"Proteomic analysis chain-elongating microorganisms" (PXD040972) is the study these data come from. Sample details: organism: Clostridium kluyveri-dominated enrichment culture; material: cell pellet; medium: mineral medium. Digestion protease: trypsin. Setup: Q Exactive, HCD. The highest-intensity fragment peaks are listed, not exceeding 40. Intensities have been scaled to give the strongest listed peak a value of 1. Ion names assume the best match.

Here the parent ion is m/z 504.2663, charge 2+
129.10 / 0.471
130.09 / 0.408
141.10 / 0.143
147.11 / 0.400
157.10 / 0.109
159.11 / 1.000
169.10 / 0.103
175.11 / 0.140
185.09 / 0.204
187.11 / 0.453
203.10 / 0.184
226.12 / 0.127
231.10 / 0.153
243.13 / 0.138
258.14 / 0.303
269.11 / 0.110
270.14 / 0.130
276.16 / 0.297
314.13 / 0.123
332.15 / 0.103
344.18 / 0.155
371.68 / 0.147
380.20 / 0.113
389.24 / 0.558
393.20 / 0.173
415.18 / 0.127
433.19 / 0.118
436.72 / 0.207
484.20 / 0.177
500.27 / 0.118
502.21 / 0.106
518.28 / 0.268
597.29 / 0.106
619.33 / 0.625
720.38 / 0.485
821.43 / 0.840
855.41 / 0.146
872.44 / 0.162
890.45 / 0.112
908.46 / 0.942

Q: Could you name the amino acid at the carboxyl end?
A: K, lysine.

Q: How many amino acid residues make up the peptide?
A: Length: 9 residues.

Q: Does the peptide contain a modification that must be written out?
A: No modifications to list.

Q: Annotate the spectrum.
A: y1 = 147.11; y2 = 276.16; y3 = 389.24; y4 = 518.28; y5 = 619.33; y6 = 720.38; y7 = 821.43; y8 = 908.46; b2 = 187.11; y1-18 = 129.10; y1-17 = 130.09; y2-18 = 258.14; y4-18 = 500.27; y8-18 = 890.45; b2-18 = 169.10; b3-18 = 270.14; a2 = 159.11; TT-28 internal = 175.11; TT-18 internal = 185.09; TT internal = 203.10; TE internal = 231.10; EL internal = 243.13; TTE-18 internal = 314.13; TTE internal = 332.15; TEL internal = 344.18; TTTE internal = 433.19

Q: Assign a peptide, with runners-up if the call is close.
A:
* VSTTTELEK (99%)

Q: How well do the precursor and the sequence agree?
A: Computed m/z 504.2664, giving -0.2 ppm error.